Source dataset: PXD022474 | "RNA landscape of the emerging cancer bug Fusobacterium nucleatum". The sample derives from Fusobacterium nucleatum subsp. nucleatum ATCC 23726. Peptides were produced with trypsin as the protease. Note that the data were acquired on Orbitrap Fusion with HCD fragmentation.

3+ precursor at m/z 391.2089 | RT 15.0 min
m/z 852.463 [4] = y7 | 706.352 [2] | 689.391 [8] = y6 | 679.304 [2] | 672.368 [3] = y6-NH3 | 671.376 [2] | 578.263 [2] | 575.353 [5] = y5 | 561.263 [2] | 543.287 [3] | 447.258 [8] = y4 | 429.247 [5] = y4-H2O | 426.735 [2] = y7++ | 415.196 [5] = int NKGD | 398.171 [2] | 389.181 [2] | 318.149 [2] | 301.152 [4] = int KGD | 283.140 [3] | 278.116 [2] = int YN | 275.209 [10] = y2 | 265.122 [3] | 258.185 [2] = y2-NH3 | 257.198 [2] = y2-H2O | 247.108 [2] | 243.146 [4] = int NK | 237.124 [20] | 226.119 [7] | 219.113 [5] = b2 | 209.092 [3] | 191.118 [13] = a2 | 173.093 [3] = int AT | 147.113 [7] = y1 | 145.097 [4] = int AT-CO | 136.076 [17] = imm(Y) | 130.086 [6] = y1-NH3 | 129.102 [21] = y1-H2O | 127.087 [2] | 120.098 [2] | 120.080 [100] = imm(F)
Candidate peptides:
  FATYNKGDKK (prob. 99%)
Molecular formula: C53H82N14O16; Monoisotopic mass: 1170.6033 Da; Precursor mass error: +1.3 ppm; Share of listed intensity explained: 81%; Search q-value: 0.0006; Protein match: Major outer membrane protein (HMPREF0397_1003, D5RCR8); Neutral mass: 1170.605 Da; Order not shown by the fragments: F1-A2, G7-D8